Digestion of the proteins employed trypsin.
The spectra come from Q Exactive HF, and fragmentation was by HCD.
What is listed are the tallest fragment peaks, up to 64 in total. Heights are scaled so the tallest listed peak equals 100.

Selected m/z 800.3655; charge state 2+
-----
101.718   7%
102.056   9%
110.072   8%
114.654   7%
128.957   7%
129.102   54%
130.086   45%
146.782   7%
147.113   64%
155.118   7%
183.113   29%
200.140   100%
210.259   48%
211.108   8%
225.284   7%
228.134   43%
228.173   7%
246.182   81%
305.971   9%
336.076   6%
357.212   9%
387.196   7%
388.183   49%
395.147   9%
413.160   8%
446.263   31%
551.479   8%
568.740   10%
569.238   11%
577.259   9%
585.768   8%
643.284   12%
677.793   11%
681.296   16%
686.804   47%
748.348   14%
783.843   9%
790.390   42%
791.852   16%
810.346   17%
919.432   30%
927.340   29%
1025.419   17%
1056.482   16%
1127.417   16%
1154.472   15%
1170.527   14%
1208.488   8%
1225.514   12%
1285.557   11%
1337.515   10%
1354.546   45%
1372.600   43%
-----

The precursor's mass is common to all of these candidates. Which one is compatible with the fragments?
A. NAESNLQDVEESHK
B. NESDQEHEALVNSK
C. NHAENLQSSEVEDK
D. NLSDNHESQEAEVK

Candidate D. b and y ions that find a matching peak: 1 for A, 1 for B, 1 for C and 19 for D.

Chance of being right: 99%
Peaks accounted for:
102.056,imm. E
110.072,imm. H
129.102,y1-H2O
130.086,y1-NH3
147.113,y1
200.140,a2
211.108,b2-NH3
228.134,b2
228.173,y2-H2O
246.182,y2
357.212,y3-H2O
413.160,b4-NH3
446.263,y4
568.740,b10-H2O²⁺
569.238,b10-H2O²⁺ 13C
577.259,y10-NH3²⁺
585.768,y10²⁺
643.284,y11²⁺
677.793,y12-H2O²⁺
681.296,b6
686.804,y12²⁺
790.390,y7
791.852,precursor-NH3²⁺
810.346,b7
919.432,y8
1025.419,b9
1056.482,y9
1154.472,b10
1170.527,y10
1208.488,b11-NH3
1225.514,b11
1285.557,y11
1337.515,b12-NH3
1354.546,b12
1372.600,y12